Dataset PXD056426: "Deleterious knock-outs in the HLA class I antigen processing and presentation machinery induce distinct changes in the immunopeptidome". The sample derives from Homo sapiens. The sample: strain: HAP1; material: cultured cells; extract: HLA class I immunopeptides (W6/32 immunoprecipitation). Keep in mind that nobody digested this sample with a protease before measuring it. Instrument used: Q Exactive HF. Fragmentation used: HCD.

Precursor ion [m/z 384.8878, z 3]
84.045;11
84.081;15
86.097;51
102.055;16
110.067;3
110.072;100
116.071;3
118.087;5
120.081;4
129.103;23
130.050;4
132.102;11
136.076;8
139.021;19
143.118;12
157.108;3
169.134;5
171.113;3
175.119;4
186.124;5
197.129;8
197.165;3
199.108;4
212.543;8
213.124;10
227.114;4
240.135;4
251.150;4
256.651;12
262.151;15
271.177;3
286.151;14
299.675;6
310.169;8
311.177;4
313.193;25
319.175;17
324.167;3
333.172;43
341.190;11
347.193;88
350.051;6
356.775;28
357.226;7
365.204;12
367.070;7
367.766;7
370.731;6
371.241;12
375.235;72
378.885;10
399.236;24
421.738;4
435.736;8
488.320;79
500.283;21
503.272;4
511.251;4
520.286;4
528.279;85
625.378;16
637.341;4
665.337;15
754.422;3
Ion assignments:
132.102: y1 +L
375.235: y3 +SR
488.320: y4 +L
625.378: y5 +H
313.193: y5^2
754.422: y6 +E
286.151: b2 +RE
399.236: b3 +I
528.279: b4 +E
665.337: b5 +H
333.172: b5^2
271.177: y2-17
357.226: y3-18
511.251: b4-17
324.167: b5-18^2
371.241: a3
500.283: a4
637.341: a5
378.885: parent-18^3
251.150: int(HL)
84.045: imm(E-18)
86.097: imm(L/I)
102.055: imm(E)
110.072: imm(H)
Putative peptide: REIEHLSRL, 0.99
PTMs: none; Formula: C49H85N17O15; Matched intensity: 61%; From protein: Structural maintenance of chromosomes protein 2 (SMC2, O95347); Observed mass: 1151.642 Da